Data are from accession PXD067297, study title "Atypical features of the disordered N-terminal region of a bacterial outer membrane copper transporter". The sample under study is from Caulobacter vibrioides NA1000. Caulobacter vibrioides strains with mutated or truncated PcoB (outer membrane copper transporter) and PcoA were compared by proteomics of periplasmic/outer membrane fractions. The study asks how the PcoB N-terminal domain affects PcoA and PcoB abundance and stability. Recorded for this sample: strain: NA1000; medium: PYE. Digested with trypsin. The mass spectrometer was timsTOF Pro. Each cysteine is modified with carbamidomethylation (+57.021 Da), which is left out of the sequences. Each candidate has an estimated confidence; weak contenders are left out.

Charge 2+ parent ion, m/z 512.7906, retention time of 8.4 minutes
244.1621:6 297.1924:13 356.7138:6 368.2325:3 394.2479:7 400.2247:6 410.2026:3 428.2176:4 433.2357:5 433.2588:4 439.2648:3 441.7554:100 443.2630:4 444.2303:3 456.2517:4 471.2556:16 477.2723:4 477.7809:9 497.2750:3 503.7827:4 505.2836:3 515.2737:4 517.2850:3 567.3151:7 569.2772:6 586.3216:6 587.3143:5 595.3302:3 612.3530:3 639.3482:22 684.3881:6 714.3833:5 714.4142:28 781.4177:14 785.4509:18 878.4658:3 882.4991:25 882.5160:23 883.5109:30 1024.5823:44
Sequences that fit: {"AAPAKAEAAPK": "near certain, 99%"}
Mods: none | Formula: C45H77N13O14 | Monoisotopic mass: 1023.5713 Da | Precursor mass error: -4.5 ppm | Explained intensity: 65% | Bonds covered: 9 of 10 | Protein's organism: Caulobacter vibrioides | Order not shown by the fragments: none
Assignments: 244.1621 is y2; 297.1924 is y3-H2O; 433.2357 is y9-NH3(2+); 439.2648 is b5; 441.7554 is y9(2+); 477.2723 is y10(2+); 497.2750 is y5-H2O; 503.7827 is p-H2O(2+); 515.2737 is y5; 586.3216 is y6; 639.3482 is b7; 714.4142 is y7; 781.4177 is b9; 785.4509 is y8; 878.4658 is b10; 882.4991 is y9; 1024.5823 is p